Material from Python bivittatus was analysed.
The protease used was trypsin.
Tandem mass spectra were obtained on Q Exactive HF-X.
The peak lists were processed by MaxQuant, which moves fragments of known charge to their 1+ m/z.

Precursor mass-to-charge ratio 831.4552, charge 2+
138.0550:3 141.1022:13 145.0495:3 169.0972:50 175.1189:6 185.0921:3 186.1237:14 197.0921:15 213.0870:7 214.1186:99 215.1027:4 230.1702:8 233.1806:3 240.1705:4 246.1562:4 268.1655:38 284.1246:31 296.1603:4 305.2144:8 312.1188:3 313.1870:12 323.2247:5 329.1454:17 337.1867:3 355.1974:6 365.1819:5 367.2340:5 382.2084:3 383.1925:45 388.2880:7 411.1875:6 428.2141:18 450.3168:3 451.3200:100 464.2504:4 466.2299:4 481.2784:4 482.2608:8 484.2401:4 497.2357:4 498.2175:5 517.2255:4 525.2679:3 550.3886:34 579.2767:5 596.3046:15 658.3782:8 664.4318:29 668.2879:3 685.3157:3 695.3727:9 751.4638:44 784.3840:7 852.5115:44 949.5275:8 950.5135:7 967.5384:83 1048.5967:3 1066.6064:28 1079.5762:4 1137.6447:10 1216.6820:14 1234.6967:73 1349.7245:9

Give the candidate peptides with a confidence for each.
VNVDPAVDTSNVK[+304.2071]
Chance of being right: 0.99

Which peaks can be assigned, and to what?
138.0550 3 n/a
141.1022 13 internal PA-CO
145.0495 3 n/a
169.0972 50 internal PA
175.1189 6 n/a
185.0921 3 internal DP-CO
186.1237 14 a2
197.0921 15 b2-NH3
213.0870 7 internal DP
214.1186 99 b2
215.1027 4 internal VD
230.1702 8 n/a
233.1806 3 n/a
240.1705 4 n/a
246.1562 4 n/a
268.1655 38 internal PAV
284.1246 31 internal DPA
296.1603 4 b3-NH3
305.2144 8 tag ion
312.1188 3 n/a
313.1870 12 b3
323.2247 5 n/a
329.1454 17 internal NVD
337.1867 3 n/a
355.1974 6 n/a
365.1819 5 n/a
367.2340 5 n/a
382.2084 3 n/a
383.1925 45 internal VDPA
388.2880 7 n/a
411.1875 6 b4-NH3
428.2141 18 b4
450.3168 3 n/a
451.3200 100 y1
464.2504 4 n/a
466.2299 4 n/a
481.2784 4 n/a
482.2608 8 n/a
484.2401 4 internal PAVDT
497.2357 4 n/a
498.2175 5 n/a
517.2255 4 n/a
525.2679 3 b5
550.3886 34 y2
579.2767 5 b6-NH3
596.3046 15 b6
658.3782 8 n/a
664.4318 29 y3
668.2879 3 n/a
685.3157 3 n/a
695.3727 9 b7
751.4638 44 y4
784.3840 7 n/a
852.5115 44 y5
949.5275 8 y6-H2O
950.5135 7 y6-NH3
967.5384 83 y6
1048.5967 3 y7-H2O
1066.6064 28 y7
1079.5762 4 n/a
1137.6447 10 y8
1216.6820 14 y9-H2O
1234.6967 73 y9
1349.7245 9 y10

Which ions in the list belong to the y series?
y1, y2, y3, y4, y5, y6, y7, y8, y9 and y10.

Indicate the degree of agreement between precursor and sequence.
Computed m/z 831.4551, giving +0.1 ppm error.

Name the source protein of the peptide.
Filamin-C (FLNC, A0A9F5IMK9), residues 1245 to 1257.